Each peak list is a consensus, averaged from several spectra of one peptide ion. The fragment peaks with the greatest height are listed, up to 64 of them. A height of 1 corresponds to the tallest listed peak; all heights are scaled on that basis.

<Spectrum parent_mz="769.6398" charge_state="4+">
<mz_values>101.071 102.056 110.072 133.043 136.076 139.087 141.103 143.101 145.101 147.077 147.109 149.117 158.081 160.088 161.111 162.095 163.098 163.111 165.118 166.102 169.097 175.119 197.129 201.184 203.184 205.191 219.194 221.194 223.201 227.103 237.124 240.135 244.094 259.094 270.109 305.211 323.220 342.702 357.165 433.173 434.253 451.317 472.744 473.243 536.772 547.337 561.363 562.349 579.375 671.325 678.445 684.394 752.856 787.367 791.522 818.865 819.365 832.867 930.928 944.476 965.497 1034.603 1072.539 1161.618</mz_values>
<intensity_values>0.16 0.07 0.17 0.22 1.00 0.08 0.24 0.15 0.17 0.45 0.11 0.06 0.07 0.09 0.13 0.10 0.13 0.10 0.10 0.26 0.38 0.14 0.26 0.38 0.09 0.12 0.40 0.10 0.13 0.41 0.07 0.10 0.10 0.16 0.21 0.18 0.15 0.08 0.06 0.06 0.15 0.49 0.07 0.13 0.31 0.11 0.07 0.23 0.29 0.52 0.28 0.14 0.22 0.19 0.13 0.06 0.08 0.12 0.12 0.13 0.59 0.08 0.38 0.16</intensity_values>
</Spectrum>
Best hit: [iTRAQ8plex]-ELHMEQPGDYC[Carbamidomethyl]ITYN[Deamidated]GALVQK[iTRAQ8plex] (almost certain, 99%)
Molecular formula: C121[13C]14H211N33[15N]2O42S2; Theoretical neutral mass: 3074.5303 Da; Explained intensity: 49%; Organism: Escherichia coli; Order not shown by the fragments: M4-E5, P7-D9, I12-Y14, N15-A17
Labelled peaks: 451.317 (y1 +K[iTRAQ8plex]); 579.375 (y2 +Q); 678.445 (y3 +V); 791.522 (y4 +L); 1034.603 (y7 +N[Deamidated]GA); 434.253 (b1 +[iTRAQ8plex]-E); 547.337 (b2 +L); 684.394 (b3 +H); 342.702 (b3²⁺); 944.476 (b5 +ME); 472.744 (b5²⁺); 1072.539 (b6 +Q); 536.772 (b6²⁺); 671.325 (b9²⁺ +PGD); 752.856 (b10²⁺ +Y); 832.867 (b11²⁺ +C[Carbamidomethyl]); 561.363 (y2-H2O); 562.349 (y2-NH3); 930.928 (b13-H2O²⁺); 244.094 (int(N[Deamidated]GA)); 270.109 (int(PGD)); 433.173 (int(PGDY)); 101.071 (immonium Q); 102.056 (immonium E); 110.072 (immonium H); 133.043 (immonium C(cam)); 136.076 (immonium Y); 305.211 (whole tag)

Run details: Source organism: Escherichia coli. Frag. method: HCD.